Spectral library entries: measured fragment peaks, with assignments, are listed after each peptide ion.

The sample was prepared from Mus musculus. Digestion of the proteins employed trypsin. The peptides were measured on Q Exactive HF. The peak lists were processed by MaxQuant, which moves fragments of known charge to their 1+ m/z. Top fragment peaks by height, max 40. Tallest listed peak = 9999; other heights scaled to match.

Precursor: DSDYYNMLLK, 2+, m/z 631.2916
147.11:688 <y1>; 157.06:151; 175.07:1769 <a2>; 185.06:1201 <b2-H2O>; 185.09:421; 201.12:151; 203.07:896 <b2>; 228.10:294;
233.17:2688; 251.10:889; 260.20:735 <y2>; 261.16:844; 278.11:561; 300.08:1302 <b3-H2O>; 300.12:195; 318.09:1127 <b3>;
345.23:1001; 359.18:425 <int. NML>; 373.28:459 <y3>; 376.19:873; 409.15:310 <int. YNM>; 441.18:171 <int. YYN>; 447.26:172; 460.25:575;
474.25:324; 501.25:134; 504.32:370 <y4>; 522.24:147 <int. YNML>; 542.25:158; 589.29:1175; 618.36:1352 <y5>; 702.38:760;
781.43:3366 <y6>; 789.41:1322; 886.46:9999; 944.49:1395 <y7>; 1001.49:2739; 1059.52:1858 <y8>; 1130.66:141; 1148.56:305
Confidence: near certain, 99%

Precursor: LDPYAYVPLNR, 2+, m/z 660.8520
147.11:620; 157.13:485; 171.15:885; 173.13:589; 175.12:370 <y1>; 185.13:425; 191.12:1244; 199.14:341;
201.12:1069 <a2>; 207.11:896 <int. YA-CO>; 215.14:350; 219.11:2531; 226.12:1030; 229.12:1073 <b2>; 233.13:4497 <int. PY-CO>; 235.11:409 <int. YA>;
261.12:3127 <int. PY>; 332.16:3293 <int. PYA>; 376.15:382 <int. DPY>; 381.23:710; 428.29:331; 467.23:340; 482.27:670 <y4-NH3>; 495.22:1323 <int. PYAY>;
499.30:6777 <y4>; 598.37:3449 <y5>; 630.32:340; 648.37:6044; 745.41:331; 761.43:7607 <y6>; 772.42:387; 780.39:497;
832.47:9999 <y7>; 908.47:458; 921.49:373; 980.57:419; 995.53:3093 <y8>; 1092.59:6201 <y9>; 1121.61:369; 1319.74:1356
Confidence: near certain, 99%

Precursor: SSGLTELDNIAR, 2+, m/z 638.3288
143.12:970; 147.11:1019; 159.08:1362; 175.12:1307 <y1>; 183.15:428; 185.09:402; 187.09:661; 201.12:392;
214.08:2737 <b3-H2O>; 221.13:4204; 232.09:2245 <b3>; 246.12:2369; 246.16:825 <y2>; 249.12:1990; 260.12:406; 274.12:3298;
294.18:1352; 317.18:991; 405.21:489; 473.28:1581 <y4>; 530.29:1020; 588.31:2370 <y5>; 592.35:1062; 640.31:740;
700.36:404; 701.39:4941 <y6>; 730.41:2959; 803.37:1350; 830.44:4462 <y7>; 843.49:1515; 858.39:471; 890.40:4333;
931.48:9999 <y8>; 940.55:4560; 1003.48:4018; 1016.43:1655; 1027.58:2282; 1101.59:1421 <y10>; 1117.48:393; 1257.54:2289
Confidence: near certain, 99%